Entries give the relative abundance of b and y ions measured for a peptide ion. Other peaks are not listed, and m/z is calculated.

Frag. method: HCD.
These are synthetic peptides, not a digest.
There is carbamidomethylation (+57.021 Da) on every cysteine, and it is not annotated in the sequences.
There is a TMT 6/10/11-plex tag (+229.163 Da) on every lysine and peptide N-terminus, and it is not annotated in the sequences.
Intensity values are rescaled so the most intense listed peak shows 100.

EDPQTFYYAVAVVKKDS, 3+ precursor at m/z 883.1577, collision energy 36
359.21 12.0 <b1>
468.30 3.0 <y4++>
474.24 100.0 <b2>
517.83 6.0 <y5++>
567.37 7.0 <y6++>
571.29 1.0 <b3>
578.33 9.0 <y3>
602.89 9.0 <y7++>
652.42 7.0 <y8++>
687.94 5.0 <y9++>
699.35 7.0 <b4>
769.47 4.0 <y10++>
800.40 11.0 <b5>
851.00 3.0 <y11++>
924.54 3.0 <y12++>
935.59 10.0 <y4>
947.47 15.0 <b6>
975.06 2.0 <y13++>
1034.66 11.0 <y5>
1087.62 14.0 <y15++>
1110.53 10.0 <b7>
1133.73 8.0 <y6>
1145.13 1.0 <y16++>
1204.77 12.0 <y7>
1273.59 3.0 <b8>
1303.83 5.0 <y8>
1344.63 3.0 <b9>
1374.87 5.0 <y9>
1443.70 1.0 <b10>
1537.94 2.0 <y10>

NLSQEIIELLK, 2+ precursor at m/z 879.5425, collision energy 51
344.21 100.0 <b1>
376.28 23.0 <y1>
457.30 33.0 <b2>
489.36 10.0 <y2>
544.33 32.0 <b3>
602.44 5.0 <y3>
672.39 26.0 <b4>
731.49 2.0 <y4>
801.43 42.0 <b5>
844.57 1.0 <y5>
914.51 9.0 <b6>
1027.60 2.0 <b7>

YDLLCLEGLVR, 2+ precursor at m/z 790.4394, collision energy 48
175.12 68.0 <y1>
274.19 9.0 <y2>
387.27 2.0 <y3>
393.23 16.0 <b1>
444.29 34.0 <y4>
508.26 100.0 <b2>
573.34 3.0 <y5>
621.34 47.0 <b3>
686.42 4.0 <y6>
734.43 25.0 <b4>
846.45 3.0 <y7>
894.46 12.0 <b5>
959.53 2.0 <y8>
1007.54 2.0 <b6>
1072.62 5.0 <y9>
1136.59 1.0 <b7>
1187.65 2.0 <y10>
1193.61 1.0 <b8>

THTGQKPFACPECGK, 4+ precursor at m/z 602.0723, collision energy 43
217.15 1.0 <y2++>
234.64 11.0 <b2++>
285.17 13.0 <b3++>
297.17 7.0 <y3++>
313.68 9.0 <b4++>
331.22 23.0 <b1>
371.23 60.0 <b6+++>
376.28 27.0 <y1>
377.71 23.0 <b5++>
403.58 12.0 <b7+++>
410.22 9.0 <y5++>
433.30 93.0 <y2>
452.60 14.0 <b8+++>
468.28 30.0 <b2>
476.28 8.0 <b9+++>
556.33 83.0 <b6++>
569.32 8.0 <b3>
593.33 100.0 <y3>
604.86 5.0 <b7++>
626.35 11.0 <b4>
678.40 24.0 <b8++>
713.91 20.0 <b9++>
722.37 26.0 <y4>
754.40 11.0 <b5>
793.93 4.0 <b10++>
819.42 33.0 <y5>
979.45 1.0 <y6>
1111.66 2.0 <b6>

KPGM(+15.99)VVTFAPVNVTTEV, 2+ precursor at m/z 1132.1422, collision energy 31
247.13 5.0 <y2>
348.18 6.0 <y3>
449.22 4.0 <y4>
587.43 63.0 <b1>
662.34 2.0 <y6>
667.90 31.0 <b8++>
703.42 100.0 <b9++>
751.94 5.0 <b10++>
801.48 19.0 <b11++>
858.50 46.0 <b12++>
888.54 2.0 <b4>
908.03 31.0 <b13++>
929.49 5.0 <y9>
958.56 8.0 <b14++>
987.61 6.0 <b5>
1073.60 3.0 <b16++>
1086.67 11.0 <b6>
1187.72 7.0 <b7>
1334.79 11.0 <b8>
1405.83 34.0 <b9>
1601.95 3.0 <b11>
1715.99 1.0 <b12>

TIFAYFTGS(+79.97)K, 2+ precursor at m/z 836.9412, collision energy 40
331.22 84.0 <b1>
376.28 100.0 <y1>
444.30 64.0 <b2>
591.37 56.0 <b3>
662.41 61.0 <b4>
825.47 30.0 <b5>
972.54 12.0 <b6>
1073.59 7.0 <b7>

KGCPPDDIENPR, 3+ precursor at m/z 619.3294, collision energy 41
175.12 36.0 <y1>
272.17 27.0 <y2>
322.73 5.0 <b2++>
386.21 20.0 <y3>
402.74 61.0 <b3++>
451.27 4.0 <b4++>
515.26 5.0 <y4>
526.75 15.0 <y9++>
557.31 39.0 <b6++>
587.43 4.0 <b1>
614.82 100.0 <b7++>
628.34 51.0 <y5>
671.37 15.0 <b8++>
735.89 12.0 <b9++>
743.37 41.0 <y6>
792.91 4.0 <b10++>
804.48 5.0 <b3>
858.40 7.0 <y7>
955.45 41.0 <y8>
1052.50 34.0 <y9>
1269.55 13.0 <y11>